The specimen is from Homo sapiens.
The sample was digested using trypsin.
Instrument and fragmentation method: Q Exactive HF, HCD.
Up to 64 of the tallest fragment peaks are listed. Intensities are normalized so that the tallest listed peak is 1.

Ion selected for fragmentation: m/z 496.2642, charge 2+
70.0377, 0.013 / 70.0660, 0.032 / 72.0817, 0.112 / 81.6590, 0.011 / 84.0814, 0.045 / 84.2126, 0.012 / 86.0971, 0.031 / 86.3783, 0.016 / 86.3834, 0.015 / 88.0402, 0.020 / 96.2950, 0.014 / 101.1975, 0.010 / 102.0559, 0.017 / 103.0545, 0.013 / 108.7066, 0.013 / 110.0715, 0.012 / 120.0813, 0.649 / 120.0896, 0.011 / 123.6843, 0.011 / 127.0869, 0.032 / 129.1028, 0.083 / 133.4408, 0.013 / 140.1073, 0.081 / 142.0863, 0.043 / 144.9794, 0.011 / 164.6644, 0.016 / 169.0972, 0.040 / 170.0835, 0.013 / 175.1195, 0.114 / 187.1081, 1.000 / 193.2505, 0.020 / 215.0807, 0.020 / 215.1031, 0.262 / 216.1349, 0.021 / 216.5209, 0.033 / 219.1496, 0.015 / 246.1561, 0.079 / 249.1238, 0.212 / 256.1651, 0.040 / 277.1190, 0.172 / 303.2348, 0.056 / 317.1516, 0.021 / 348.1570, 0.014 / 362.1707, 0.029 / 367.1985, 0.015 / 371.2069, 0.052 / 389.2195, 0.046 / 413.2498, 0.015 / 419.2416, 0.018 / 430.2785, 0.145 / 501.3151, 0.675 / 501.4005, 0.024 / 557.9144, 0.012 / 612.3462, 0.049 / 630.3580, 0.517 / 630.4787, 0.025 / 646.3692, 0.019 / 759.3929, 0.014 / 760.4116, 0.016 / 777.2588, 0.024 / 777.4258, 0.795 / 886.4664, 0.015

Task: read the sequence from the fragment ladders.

Precursor at m/z 496.2642 and 2+, hence neutral mass 990.514 Da.

For the y series, read from the C-terminus and start from water plus a proton (19.018):
y1 175.1195: +156.1017 = R
y2 246.1561: +71.0366 = A
y(n) 430.2785: +184.1224 = a gap that could be A + L/I
y(n) 501.3151: +71.0366 = A
y(n) 630.3580: +129.0429 = E
y(n) 777.4258: +147.0678 = F
Mass difference, last y ion to MH+: 214.10 = a gap that could be D + V

For the b series, read from the N-terminus and start from a proton (1.007):
b2 215.1031: +214.0958 = a gap that could be D + V
b3 362.1707: +147.0676 = F

What the steps support is [214.0958 Da]FEA[184.1224 Da]AR; they leave the rest open.

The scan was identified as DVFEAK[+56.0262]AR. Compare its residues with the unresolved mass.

The gap of 214.0958 is DV, calculated 214.095.
The gap of 184.1224 is K[+56.0262], calculated 184.121.
Total: 990.513 Da calculated, 990.514 Da from the precursor.

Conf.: probable, 90%
What each peak is: [(72.0817, "imm V"), (88.0402, "a1"), (102.0559, "imm E"), (120.0813, "imm F"), (175.1195, "y1"), (187.1081, "a2"), (215.1031, "b2"), (246.1561, "y2"), (249.1238, "int FE-CO"), (256.1651, "int AK[+56.0262]"), (277.1190, "int FE"), (348.1570, "int FEA"), (362.1707, "b3"), (389.2195, "y6++"), (413.2498, "y3-NH3"), (430.2785, "y3"), (501.3151, "y4"), (612.3462, "y5-H2O"), (630.3580, "y5"), (777.4258, "y6")]